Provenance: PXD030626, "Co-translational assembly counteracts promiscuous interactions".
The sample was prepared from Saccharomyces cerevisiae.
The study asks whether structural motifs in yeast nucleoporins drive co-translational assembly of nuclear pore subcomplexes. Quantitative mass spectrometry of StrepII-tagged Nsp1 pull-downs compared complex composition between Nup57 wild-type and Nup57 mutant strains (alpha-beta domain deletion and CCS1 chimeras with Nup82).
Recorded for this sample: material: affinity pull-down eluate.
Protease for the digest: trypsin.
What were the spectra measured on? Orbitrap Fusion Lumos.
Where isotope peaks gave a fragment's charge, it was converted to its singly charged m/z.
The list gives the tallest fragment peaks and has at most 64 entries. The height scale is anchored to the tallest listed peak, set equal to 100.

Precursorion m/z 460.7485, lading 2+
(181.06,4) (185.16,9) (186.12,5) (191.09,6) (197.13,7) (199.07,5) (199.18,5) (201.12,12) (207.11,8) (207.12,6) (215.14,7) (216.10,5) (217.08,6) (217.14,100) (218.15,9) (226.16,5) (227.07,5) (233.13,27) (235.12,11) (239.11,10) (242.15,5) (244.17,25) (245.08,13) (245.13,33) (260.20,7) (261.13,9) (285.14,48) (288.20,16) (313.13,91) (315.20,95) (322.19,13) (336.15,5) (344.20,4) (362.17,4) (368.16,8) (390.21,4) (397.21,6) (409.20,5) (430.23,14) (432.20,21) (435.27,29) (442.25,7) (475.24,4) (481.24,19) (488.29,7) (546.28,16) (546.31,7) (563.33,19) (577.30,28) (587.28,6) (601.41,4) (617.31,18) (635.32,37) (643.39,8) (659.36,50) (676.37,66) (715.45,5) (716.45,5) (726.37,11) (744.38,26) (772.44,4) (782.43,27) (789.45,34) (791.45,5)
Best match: MLVFDPAK - very strong, 99%
Modified residues: none | Elemental formula: C43H69N9O11S | Mass error: -1.4 ppm | Bonds covered: 6 of 7 | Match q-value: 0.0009 | Precursor neutral mass: 919.482 Da
Marked peaks: 217.14 = a2, 315.20 = y3, 676.37 = y6, 789.45 = y7, 245.13 = b2, 577.30 = y5, 430.23 = y4, 201.12 = y2-NH3, 218.15 = y2, 362.17 = VFD internal